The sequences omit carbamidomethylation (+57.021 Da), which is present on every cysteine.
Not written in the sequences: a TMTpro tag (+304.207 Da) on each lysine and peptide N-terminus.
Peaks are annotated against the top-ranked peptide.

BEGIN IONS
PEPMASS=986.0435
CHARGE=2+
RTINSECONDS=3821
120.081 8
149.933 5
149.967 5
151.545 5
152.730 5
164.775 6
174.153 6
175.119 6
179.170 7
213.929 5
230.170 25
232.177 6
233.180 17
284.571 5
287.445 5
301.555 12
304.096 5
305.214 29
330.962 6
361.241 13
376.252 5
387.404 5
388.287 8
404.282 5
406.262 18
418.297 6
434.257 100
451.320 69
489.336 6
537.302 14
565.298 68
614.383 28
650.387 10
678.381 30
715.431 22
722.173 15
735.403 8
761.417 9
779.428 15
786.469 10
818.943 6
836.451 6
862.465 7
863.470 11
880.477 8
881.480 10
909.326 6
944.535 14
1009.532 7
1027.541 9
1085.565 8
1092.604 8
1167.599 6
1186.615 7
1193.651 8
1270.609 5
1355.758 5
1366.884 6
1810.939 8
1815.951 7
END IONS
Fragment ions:
y1 +K: 451.320
y2 +Y: 614.383
y3 +T: 715.431
y4 +A: 786.469
y6 +GT: 944.535
b1 +E: 434.257
b2 +M: 565.298
b3 +L: 678.381
b4 +T: 779.428
b5 +T: 880.477
b6 +F: 1027.541
b4-H2O: 761.417
b5-H2O: 862.465
b6-H2O: 1009.532
b8-H2O: 1167.599
a1: 406.262
a2: 537.302
a3: 650.387
imm F: 120.081
cleaved tag: 305.214
Leading candidate: EMLTTFGTATYK (0.99)
PTMs: only the fixed ones
Molecular formula: C77[13C]14H145N15[15N]4O26S
Calculated monoisotopic mass: 1970.0680 Da
Precursor mass error: +2.3 ppm
Cleavages seen: 10 of 11

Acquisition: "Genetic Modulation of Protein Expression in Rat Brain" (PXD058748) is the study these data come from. Organism(s): Rattus norvegicus. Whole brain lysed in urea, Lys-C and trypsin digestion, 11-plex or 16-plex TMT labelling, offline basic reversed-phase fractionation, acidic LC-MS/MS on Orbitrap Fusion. The peptides come from proteins digested with trypsin. The spectra come from Orbitrap Fusion, and fragmentation was by HCD.